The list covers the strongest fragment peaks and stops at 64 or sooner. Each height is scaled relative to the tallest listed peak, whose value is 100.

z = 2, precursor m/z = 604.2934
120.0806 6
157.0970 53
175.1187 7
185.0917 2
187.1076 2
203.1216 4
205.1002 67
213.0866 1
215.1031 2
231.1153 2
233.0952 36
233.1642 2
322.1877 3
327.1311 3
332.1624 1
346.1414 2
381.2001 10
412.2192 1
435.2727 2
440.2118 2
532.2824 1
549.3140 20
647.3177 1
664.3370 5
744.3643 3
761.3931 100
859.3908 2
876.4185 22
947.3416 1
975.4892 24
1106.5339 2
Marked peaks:
ion	m/z
immonium F	120.0806
y1	175.1187
internal DP-CO	185.0917
internal VD-CO	187.1076
internal MV-CO	203.1216
a2	205.1002
internal DP	213.0866
internal VD	215.1031
internal MV	231.1153
b2	233.0952
y2	322.1877
internal PDN	327.1311
b3	332.1624
internal MVD	346.1414
y6(2+)	381.2001
y3	435.2727
internal PDNL	440.2118
y4-NH3	532.2824
y4	549.3140
y5-NH3	647.3177
y5	664.3370
y6-NH3	744.3643
y6	761.3931
y7-NH3	859.3908
y7	876.4185
y8	975.4892
y9	1106.5339
Leading candidate: TMVDPDNLFR
Assignment confidence: confident, 99%
Calculated monoisotopic mass: 1206.5703 Da
Mass error: +1.6 ppm
Matched intensity: 85%
Bond coverage: 9 of 9
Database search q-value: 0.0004
From protein: Berberine bridge enzyme-like 21 (OLEA9_A087760, A0A8S0TPM4)
Location: 505-514
Measured neutral mass: 1206.572 Da
Residues whose order the peaks leave open: none

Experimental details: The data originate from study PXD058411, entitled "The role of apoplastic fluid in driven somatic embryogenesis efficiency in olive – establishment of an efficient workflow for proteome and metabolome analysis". Species sampled: Olea europaea subsp. europaea. Sample conditions: strain: cultivar Galega vulgar, embryogenic line; material: conditioned culture medium (secretome). Protease: trypsin. Instrument used: Orbitrap Exploris 240.